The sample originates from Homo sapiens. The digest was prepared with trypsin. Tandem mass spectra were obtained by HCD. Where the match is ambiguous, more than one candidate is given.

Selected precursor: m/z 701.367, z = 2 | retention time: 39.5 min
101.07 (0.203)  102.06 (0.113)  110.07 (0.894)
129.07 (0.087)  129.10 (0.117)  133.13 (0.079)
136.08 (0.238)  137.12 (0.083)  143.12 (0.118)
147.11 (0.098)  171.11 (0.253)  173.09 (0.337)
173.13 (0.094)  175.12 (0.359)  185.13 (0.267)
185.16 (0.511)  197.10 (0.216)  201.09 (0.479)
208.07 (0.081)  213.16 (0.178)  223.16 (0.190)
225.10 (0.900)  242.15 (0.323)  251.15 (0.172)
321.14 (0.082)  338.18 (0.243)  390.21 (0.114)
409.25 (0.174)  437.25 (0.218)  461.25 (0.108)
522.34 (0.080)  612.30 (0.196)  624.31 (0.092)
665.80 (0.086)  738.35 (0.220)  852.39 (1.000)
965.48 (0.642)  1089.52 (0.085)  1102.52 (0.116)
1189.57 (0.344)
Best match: LVSHLNNYASQR
Conf.: near certain, 99%
PTMs: none | Calculated mass: 1400.7161 Da | Protein: Hairy/enhancer-of-split related with YRPW motif protein 1 (HEY1, Q9Y5J3) | Taxon: Homo sapiens | Neutral mass: 1400.719 Da
Interpreted peaks:
101.07 (0.203)(immonium Q)  102.06 (0.113)(?)  110.07 (0.894)(immonium H)
129.07 (0.087)(?)  129.10 (0.117)(?)  133.13 (0.079)(?)
136.08 (0.238)(immonium Y)  137.12 (0.083)(?)  143.12 (0.118)(?)
147.11 (0.098)(?)  171.11 (0.253)(?)  173.09 (0.337)(?)
173.13 (0.094)(?)  175.12 (0.359)(y1)  185.13 (0.267)(?)
185.16 (0.511)(a2)  197.10 (0.216)(SH-CO internal)  201.09 (0.479)(?)
208.07 (0.081)(?)  213.16 (0.178)(b2)  223.16 (0.190)(HL-CO internal)
225.10 (0.900)(SH internal)  242.15 (0.323)(?)  251.15 (0.172)(HL internal)
321.14 (0.082)(?)  338.18 (0.243)(SHL internal)  390.21 (0.114)(y3)
409.25 (0.174)(a4)  437.25 (0.218)(b4)  461.25 (0.108)(y4)
522.34 (0.080)(?)  612.30 (0.196)(?)  624.31 (0.092)(y5)
665.80 (0.086)(?)  738.35 (0.220)(y6)  852.39 (1.000)(y7)
965.48 (0.642)(y8)  1089.52 (0.085)(?)  1102.52 (0.116)(?)
1189.57 (0.344)(y10)